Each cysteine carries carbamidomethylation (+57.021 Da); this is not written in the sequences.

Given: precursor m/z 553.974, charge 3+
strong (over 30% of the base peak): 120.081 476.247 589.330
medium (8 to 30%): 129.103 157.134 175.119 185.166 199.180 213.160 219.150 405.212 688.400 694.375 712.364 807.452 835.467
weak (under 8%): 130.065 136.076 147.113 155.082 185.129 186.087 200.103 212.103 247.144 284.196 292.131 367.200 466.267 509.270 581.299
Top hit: QAVLDAGGLFVLATER
Estimated confidence: near certain, 99%
Intensity explained: 81%
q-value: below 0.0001
Stretches of unproven order: Q1-A2, V3-G8, T14-E15
Peak annotations: 120.081 (immonium F) | 157.134 (internal LA-CO) | 175.119 (y1) | 185.129 (internal LA) | 185.166 (internal VL-CO) | 186.087 (internal AGG) | 200.103 (b2) | 213.160 (internal VL) | 219.150 (internal FV-CO) | 247.144 (internal FV) | 284.196 (internal AVL) | 405.212 (y3) | 466.267 (y8-NH3^2+) | 476.247 (y4) | 509.270 (b5-H2O) | 581.299 (b6-NH3) | 589.330 (y5) | 688.400 (y6) | 712.364 (b8) | 835.467 (y7)

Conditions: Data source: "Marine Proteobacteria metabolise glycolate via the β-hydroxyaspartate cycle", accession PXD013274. Organism of origin: Paracoccus denitrificans PD1222. Experimental condition: strain: PD1222; material: cells; time: mid-exponential phase; extract: SDS lysate, tryptic peptides (SP3). Proteolytic enzyme: trypsin. Measured on Q Exactive.